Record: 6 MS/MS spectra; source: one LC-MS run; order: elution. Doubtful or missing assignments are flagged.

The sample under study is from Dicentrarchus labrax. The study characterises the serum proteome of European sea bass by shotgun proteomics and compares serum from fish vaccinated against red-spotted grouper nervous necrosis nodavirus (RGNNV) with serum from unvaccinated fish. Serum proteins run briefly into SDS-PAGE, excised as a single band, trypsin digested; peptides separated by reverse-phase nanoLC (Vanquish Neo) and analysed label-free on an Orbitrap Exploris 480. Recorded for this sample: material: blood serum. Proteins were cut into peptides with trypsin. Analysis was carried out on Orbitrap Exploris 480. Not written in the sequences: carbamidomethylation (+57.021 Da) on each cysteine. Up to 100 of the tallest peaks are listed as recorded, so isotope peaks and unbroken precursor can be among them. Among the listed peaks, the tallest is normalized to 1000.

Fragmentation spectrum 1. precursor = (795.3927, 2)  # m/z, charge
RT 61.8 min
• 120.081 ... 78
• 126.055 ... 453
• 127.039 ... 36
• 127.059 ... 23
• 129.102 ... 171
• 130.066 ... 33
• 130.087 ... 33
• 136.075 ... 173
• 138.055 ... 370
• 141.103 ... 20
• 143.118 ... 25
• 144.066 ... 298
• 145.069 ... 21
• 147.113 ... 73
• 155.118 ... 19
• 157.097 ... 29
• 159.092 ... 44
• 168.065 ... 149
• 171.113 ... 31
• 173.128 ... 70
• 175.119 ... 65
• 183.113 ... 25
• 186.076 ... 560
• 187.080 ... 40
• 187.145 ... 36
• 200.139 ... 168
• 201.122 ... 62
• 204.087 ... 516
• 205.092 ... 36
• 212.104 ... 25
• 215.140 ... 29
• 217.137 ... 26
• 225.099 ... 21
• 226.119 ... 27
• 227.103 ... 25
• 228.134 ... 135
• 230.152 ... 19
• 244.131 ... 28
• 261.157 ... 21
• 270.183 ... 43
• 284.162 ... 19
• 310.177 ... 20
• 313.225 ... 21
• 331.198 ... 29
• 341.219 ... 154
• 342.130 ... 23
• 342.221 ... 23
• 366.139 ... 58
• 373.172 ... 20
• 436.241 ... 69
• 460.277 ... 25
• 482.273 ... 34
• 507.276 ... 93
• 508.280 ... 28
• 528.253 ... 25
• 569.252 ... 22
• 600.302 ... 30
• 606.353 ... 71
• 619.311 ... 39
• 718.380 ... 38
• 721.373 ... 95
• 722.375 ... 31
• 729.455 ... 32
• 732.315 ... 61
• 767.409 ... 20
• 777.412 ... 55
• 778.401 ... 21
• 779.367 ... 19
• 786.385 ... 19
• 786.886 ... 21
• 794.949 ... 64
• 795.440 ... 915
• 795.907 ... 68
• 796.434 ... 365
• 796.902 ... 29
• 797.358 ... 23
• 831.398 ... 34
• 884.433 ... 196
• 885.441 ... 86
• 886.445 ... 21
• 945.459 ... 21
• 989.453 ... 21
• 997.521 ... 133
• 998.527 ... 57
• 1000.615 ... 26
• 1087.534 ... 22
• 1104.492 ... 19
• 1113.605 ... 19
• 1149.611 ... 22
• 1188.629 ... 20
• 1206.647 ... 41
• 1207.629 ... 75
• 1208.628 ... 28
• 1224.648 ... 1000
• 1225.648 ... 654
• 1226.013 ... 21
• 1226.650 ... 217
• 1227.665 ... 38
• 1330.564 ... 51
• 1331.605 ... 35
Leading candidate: NLLYDVASTTK + O-linked sugar of composition HexNAc1Hex1 (+365.132 Da) (site open)
Assignment confidence: very likely, 90%
Measured neutral mass: 1588.771 Da
Labelled peaks:
129.102 → y1-H2O
130.087 → y1-NH3
136.075 → Imm-Y
138.055 → ox HexNAc fragment
143.118 → int(VA-CO)
144.066 → ox HexNAc fragment
145.069 → ox HexNAc fragment 13C
147.113 → y1
168.065 → ox HexNAc-2H2O
171.113 → int(VA)
186.076 → ox HexNAc-H2O
187.080 → ox HexNAc-H2O 13C
200.139 → a2
204.087 → ox HexNAc
205.092 → ox HexNAc 13C
228.134 → b2
230.152 → y2-H2O
313.225 → a3
331.198 → y3-H2O
341.219 → b3
342.221 → b3 13C
366.139 → ox HexHexNAc
373.172 → int(DVAS)
436.241 → y4
507.276 → y5
508.280 → y5 13C
606.353 → y6
619.311 → b5
718.380 → b6
721.373 → y7
722.375 → y7 13C
884.433 → y8
885.441 → y8 13C
886.445 → y8 13C2
997.521 → y9
998.527 → y9 13C
1224.648 → Y0
1225.648 → Y0 13C
1226.650 → Y0 13C2

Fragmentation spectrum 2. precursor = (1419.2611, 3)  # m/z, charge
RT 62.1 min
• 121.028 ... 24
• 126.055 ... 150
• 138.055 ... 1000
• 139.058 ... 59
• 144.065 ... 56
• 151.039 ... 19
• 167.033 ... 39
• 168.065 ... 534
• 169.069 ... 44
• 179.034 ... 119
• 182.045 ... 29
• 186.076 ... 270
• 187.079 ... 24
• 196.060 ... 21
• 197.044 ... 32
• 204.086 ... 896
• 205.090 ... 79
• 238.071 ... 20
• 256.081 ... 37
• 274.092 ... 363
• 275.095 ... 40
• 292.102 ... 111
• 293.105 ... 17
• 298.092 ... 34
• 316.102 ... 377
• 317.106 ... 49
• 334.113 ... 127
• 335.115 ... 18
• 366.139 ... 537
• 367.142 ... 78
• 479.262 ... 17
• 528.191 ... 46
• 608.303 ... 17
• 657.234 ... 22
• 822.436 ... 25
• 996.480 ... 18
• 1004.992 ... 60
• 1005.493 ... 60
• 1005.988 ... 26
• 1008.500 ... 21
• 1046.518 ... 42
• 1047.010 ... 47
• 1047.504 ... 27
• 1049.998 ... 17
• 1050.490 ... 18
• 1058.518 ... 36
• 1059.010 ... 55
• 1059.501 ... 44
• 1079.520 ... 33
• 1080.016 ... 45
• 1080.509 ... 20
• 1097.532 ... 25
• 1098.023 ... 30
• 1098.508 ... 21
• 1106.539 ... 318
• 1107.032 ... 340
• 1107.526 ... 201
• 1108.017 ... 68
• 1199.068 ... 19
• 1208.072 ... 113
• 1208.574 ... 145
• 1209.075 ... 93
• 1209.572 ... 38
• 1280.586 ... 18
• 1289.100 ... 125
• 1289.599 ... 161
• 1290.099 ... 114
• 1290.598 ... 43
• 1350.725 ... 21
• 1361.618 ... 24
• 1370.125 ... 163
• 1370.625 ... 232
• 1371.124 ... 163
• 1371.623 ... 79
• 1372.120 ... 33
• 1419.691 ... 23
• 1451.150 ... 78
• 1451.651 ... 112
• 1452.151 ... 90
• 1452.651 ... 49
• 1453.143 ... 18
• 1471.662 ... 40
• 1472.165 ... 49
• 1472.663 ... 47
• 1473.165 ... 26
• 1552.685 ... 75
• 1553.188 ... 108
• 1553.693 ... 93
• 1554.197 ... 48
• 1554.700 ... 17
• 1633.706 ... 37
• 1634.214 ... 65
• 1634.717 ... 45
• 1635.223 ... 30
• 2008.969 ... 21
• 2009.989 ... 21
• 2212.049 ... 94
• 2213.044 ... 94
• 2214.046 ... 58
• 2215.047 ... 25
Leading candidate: KDEGN(+2245.80)DTLKADTIENAFK isolated at M+1
Assignment confidence: very likely, 90%
Theoretical neutral mass: 4253.7739 Da
Measured neutral mass: 4254.761 Da (M+1 peak)
Labelled peaks:
138.055 → ox HexNAc fragment
139.058 → ox HexNAc fragment 13C
144.065 → ox HexNAc fragment
168.065 → ox HexNAc-2H2O
169.069 → ox HexNAc-2H2O 13C
186.076 → ox HexNAc-H2O
187.079 → ox HexNAc-H2O 13C
204.086 → ox HexNAc
205.090 → ox HexNAc 13C
274.092 → ox NeuAc-H2O
275.095 → ox NeuAc-H2O 13C
292.102 → ox NeuAc
293.105 → ox NeuAc 13C
366.139 → ox HexHexNAc
367.142 → ox HexHexNAc 13C
479.262 → y4
528.191 → ox Hex2HexNAc
608.303 → y5
657.234 → ox HexHexNAcNeuAc
822.436 → y7
1004.992 → Y0²⁺
1005.493 → Y0²⁺ 13C
1005.988 → Y0²⁺ 13C2
1008.500 → y9
1106.539 → Y1²⁺
1107.032 → Y1²⁺ 13C
1107.526 → Y1²⁺ 13C2
1208.072 → Y2²⁺
1208.574 → Y2²⁺ 13C
1209.075 → Y2²⁺ 13C2
1209.572 → Y2²⁺ 13C3
1289.100 → Y3²⁺
1289.599 → Y3²⁺ 13C
1290.099 → Y3²⁺ 13C2
1290.598 → Y3²⁺ 13C3
1350.725 → y12
1370.125 → Y4²⁺
1370.625 → Y4²⁺ 13C
1371.124 → Y4²⁺ 13C2
1371.623 → Y4²⁺ 13C3
1451.150 → Y5²⁺
1451.651 → Y5²⁺ 13C
1452.151 → Y5²⁺ 13C2
1452.651 → Y5²⁺ 13C3
2008.969 → Y0
2009.989 → Y0 13C
2212.049 → Y1
2213.044 → Y1 13C
2214.046 → Y1 13C2
2215.047 → Y1 13C3

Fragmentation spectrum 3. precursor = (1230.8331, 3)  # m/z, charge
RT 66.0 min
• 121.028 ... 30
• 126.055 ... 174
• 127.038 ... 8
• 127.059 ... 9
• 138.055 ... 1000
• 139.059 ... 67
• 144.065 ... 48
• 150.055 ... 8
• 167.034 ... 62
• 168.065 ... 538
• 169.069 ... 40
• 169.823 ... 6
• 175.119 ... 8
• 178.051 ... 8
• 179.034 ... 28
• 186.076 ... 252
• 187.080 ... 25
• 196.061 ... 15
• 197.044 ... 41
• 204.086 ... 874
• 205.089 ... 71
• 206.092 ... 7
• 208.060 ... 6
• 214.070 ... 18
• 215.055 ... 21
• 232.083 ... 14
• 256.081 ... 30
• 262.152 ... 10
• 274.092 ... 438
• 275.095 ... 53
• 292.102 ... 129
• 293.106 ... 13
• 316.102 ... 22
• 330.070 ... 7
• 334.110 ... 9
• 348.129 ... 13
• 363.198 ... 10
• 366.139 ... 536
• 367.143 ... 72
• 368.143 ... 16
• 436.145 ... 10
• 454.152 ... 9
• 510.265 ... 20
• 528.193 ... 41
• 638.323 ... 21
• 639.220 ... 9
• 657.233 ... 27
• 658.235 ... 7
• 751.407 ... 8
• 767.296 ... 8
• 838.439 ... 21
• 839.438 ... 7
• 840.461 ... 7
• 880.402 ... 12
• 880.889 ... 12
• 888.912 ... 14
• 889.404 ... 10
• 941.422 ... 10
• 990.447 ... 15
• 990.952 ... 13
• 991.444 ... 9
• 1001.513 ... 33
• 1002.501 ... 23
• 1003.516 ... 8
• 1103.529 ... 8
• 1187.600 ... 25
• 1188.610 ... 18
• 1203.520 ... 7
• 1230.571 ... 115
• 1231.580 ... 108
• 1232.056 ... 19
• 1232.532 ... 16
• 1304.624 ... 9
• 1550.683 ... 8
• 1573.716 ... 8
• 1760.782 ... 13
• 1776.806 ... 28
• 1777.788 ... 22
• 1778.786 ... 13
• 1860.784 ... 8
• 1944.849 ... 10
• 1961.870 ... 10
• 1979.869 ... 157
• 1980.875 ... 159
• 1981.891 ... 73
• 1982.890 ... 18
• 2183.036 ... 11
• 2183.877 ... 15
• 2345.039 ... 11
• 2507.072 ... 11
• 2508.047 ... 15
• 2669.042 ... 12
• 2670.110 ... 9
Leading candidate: SEN(+1913.68)GSDSVYSLQFTSR
Assignment confidence: very likely, 90%
Theoretical neutral mass: 3689.4733 Da
Mass error: +1.1 ppm
Measured neutral mass: 3689.477 Da
Labelled peaks:
138.055 → ox HexNAc fragment
139.059 → ox HexNAc fragment 13C
144.065 → ox HexNAc fragment
168.065 → ox HexNAc-2H2O
169.069 → ox HexNAc-2H2O 13C
186.076 → ox HexNAc-H2O
187.080 → ox HexNAc-H2O 13C
204.086 → ox HexNAc
205.089 → ox HexNAc 13C
206.092 → ox HexNAc 13C2
262.152 → y2
274.092 → ox NeuAc-H2O
275.095 → ox NeuAc-H2O 13C
292.102 → ox NeuAc
293.106 → ox NeuAc 13C
363.198 → y3
366.139 → ox HexHexNAc
367.143 → ox HexHexNAc 13C
368.143 → ox HexHexNAc 13C2
510.265 → y4
528.193 → ox Hex2HexNAc
638.323 → y5
657.233 → ox HexHexNAcNeuAc
658.235 → ox HexHexNAcNeuAc 13C
838.439 → y7
839.438 → y7 13C
990.447 → Y1²⁺
990.952 → Y1²⁺ 13C
1187.600 → y10
1188.610 → y10 13C
1776.806 → Y0
1979.869 → Y1
1980.875 → Y1 13C
1981.891 → Y1 13C2
1982.890 → Y1 13C3
2507.072 → Y4

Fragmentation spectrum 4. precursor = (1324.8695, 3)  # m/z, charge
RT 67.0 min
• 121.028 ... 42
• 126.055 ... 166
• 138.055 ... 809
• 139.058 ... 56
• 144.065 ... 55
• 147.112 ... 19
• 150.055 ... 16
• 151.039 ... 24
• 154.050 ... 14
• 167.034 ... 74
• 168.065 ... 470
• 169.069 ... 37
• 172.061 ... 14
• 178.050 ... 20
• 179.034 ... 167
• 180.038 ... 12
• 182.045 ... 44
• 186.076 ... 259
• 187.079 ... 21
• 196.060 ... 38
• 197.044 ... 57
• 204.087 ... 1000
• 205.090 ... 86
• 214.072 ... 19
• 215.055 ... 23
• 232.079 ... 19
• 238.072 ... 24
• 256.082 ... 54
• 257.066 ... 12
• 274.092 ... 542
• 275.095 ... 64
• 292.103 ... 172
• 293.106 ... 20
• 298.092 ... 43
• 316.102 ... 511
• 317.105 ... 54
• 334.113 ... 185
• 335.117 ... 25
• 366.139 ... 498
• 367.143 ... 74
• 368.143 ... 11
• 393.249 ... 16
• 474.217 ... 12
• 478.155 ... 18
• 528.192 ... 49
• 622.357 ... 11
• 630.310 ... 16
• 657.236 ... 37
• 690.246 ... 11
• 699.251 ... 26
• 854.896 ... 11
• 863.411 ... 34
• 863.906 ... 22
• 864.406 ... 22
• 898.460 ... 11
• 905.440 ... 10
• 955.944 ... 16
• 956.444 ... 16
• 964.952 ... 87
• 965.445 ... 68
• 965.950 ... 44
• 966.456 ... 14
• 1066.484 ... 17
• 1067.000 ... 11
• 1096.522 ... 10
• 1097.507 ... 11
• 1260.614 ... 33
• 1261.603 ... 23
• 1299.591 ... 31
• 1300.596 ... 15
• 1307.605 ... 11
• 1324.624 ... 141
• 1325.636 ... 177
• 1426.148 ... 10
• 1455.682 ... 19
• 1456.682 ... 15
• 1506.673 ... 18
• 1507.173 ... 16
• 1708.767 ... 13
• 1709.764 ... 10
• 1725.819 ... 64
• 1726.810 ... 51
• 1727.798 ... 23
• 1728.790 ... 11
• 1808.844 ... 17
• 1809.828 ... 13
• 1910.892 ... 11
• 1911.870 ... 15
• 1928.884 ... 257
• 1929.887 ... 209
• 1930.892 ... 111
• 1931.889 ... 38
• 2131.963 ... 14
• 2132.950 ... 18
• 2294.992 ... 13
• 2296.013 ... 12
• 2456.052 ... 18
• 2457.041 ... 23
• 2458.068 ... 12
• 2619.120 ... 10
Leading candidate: LSGTDGVCAN(+2245.80)ETQFVK isolated at M+1
Assignment confidence: very likely, 90%
Theoretical neutral mass: 3970.6029 Da
Measured neutral mass: 3971.587 Da (M+1 peak)
Labelled peaks:
138.055 → ox HexNAc fragment
139.058 → ox HexNAc fragment 13C
144.065 → ox HexNAc fragment
147.112 → y1
168.065 → ox HexNAc-2H2O
169.069 → ox HexNAc-2H2O 13C
186.076 → ox HexNAc-H2O
187.079 → ox HexNAc-H2O 13C
204.087 → ox HexNAc
205.090 → ox HexNAc 13C
274.092 → ox NeuAc-H2O
275.095 → ox NeuAc-H2O 13C
292.103 → ox NeuAc
293.106 → ox NeuAc 13C
366.139 → ox HexHexNAc
367.143 → ox HexHexNAc 13C
368.143 → ox HexHexNAc 13C2
393.249 → y3
474.217 → b5
528.192 → ox Hex2HexNAc
622.357 → y5
630.310 → b7
657.236 → ox HexHexNAcNeuAc
863.411 → Y0²⁺
863.906 → Y0²⁺ 13C
864.406 → Y0²⁺ 13C2
964.952 → Y1²⁺
965.445 → Y1²⁺ 13C
965.950 → Y1²⁺ 13C2
966.456 → Y1²⁺ 13C3
1066.484 → Y2²⁺
1096.522 → y9
1725.819 → Y0
1726.810 → Y0 13C
1727.798 → Y0 13C2
1728.790 → Y0 13C3
1928.884 → Y1
1929.887 → Y1 13C
1930.892 → Y1 13C2
1931.889 → Y1 13C3
2131.963 → Y2
2132.950 → Y2 13C
2456.052 → Y4
2457.041 → Y4 13C

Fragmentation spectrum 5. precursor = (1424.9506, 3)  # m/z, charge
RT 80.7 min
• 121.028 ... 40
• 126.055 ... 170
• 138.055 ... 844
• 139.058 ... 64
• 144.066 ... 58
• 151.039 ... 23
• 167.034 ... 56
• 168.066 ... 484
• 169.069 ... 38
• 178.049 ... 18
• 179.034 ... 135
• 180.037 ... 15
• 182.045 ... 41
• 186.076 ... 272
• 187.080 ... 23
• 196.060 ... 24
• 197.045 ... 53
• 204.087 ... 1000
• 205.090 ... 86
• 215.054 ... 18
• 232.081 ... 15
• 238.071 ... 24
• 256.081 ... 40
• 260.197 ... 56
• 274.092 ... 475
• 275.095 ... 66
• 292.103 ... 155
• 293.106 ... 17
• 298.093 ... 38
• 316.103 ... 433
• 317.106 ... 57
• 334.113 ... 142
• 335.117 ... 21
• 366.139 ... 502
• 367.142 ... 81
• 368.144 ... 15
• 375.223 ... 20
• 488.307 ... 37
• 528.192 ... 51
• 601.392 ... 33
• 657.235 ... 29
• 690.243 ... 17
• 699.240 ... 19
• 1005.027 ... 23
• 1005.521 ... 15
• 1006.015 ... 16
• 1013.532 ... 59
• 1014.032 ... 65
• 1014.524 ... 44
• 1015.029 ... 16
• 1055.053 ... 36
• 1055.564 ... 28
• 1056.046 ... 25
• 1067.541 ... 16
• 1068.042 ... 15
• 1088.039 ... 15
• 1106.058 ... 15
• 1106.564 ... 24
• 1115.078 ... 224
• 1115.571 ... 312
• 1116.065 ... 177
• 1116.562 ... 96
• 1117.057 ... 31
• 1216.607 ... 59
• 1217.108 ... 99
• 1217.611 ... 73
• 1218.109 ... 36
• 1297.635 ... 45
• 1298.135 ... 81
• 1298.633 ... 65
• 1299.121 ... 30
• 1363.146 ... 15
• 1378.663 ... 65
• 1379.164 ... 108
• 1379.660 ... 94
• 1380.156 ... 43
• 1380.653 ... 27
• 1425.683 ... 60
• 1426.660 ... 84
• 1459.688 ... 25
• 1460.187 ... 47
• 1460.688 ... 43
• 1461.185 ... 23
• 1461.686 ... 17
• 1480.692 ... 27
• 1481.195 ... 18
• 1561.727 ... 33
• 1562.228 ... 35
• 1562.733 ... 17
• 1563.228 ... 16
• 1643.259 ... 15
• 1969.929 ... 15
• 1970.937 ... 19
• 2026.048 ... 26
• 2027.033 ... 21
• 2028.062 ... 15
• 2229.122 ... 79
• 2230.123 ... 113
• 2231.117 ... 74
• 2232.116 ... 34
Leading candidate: SLYSGKEN(+2245.80)TTNMVILDIK isolated at M+1
Assignment confidence: very likely, 90%
Theoretical neutral mass: 4270.8442 Da
Measured neutral mass: 4271.830 Da (M+1 peak)
Labelled peaks:
138.055 → ox HexNAc fragment
139.058 → ox HexNAc fragment 13C
144.066 → ox HexNAc fragment
168.066 → ox HexNAc-2H2O
169.069 → ox HexNAc-2H2O 13C
186.076 → ox HexNAc-H2O
187.080 → ox HexNAc-H2O 13C
204.087 → ox HexNAc
205.090 → ox HexNAc 13C
260.197 → y2
274.092 → ox NeuAc-H2O
275.095 → ox NeuAc-H2O 13C
292.103 → ox NeuAc
293.106 → ox NeuAc 13C
366.139 → ox HexHexNAc
367.142 → ox HexHexNAc 13C
368.144 → ox HexHexNAc 13C2
375.223 → y3
488.307 → y4
528.192 → ox Hex2HexNAc
601.392 → y5
657.235 → ox HexHexNAcNeuAc
1013.532 → Y0²⁺
1014.032 → Y0²⁺ 13C
1216.607 → Y2²⁺
1217.108 → Y2²⁺ 13C
1217.611 → Y2²⁺ 13C2
1218.109 → Y2²⁺ 13C3
1297.635 → Y3²⁺
1298.135 → Y3²⁺ 13C
1298.633 → Y3²⁺ 13C2
1378.663 → Y4²⁺
1379.164 → Y4²⁺ 13C
1379.660 → Y4²⁺ 13C2
1380.156 → Y4²⁺ 13C3
1459.688 → Y5²⁺
1460.187 → Y5²⁺ 13C
1460.688 → Y5²⁺ 13C2
1461.185 → Y5²⁺ 13C3
2026.048 → Y0
2229.122 → Y1
2230.123 → Y1 13C
2231.117 → Y1 13C2
2232.116 → Y1 13C3

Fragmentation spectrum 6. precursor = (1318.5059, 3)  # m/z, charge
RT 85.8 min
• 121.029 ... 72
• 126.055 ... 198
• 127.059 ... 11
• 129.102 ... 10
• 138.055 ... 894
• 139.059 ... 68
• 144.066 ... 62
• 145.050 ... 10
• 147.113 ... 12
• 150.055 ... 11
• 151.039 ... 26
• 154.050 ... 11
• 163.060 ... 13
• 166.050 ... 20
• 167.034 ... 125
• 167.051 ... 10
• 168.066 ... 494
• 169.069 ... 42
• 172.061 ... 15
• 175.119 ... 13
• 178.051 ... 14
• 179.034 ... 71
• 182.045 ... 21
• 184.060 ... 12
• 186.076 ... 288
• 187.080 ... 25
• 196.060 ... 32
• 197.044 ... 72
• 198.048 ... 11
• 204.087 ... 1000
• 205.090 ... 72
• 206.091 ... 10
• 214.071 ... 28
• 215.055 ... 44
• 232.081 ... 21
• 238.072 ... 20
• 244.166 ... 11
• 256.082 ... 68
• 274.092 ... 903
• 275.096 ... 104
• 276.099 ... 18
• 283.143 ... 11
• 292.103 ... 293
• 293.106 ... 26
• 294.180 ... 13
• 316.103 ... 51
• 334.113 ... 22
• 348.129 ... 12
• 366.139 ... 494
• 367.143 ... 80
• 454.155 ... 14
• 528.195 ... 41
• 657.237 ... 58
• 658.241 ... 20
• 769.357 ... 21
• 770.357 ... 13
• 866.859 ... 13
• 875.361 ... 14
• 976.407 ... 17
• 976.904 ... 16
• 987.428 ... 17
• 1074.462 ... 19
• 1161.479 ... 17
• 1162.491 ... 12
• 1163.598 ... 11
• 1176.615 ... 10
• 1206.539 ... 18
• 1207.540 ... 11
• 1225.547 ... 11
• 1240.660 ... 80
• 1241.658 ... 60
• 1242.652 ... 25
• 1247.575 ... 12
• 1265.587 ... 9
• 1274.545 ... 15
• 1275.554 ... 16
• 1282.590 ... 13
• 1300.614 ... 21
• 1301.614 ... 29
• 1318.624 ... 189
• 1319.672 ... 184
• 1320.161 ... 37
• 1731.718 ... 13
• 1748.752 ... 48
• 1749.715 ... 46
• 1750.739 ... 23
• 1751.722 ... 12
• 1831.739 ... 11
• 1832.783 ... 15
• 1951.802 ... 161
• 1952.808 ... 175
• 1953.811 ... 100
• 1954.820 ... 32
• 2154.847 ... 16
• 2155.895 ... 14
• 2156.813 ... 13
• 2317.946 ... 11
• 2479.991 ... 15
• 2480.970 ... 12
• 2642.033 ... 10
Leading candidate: no peptide assigned
Measured neutral mass: 3952.496 Da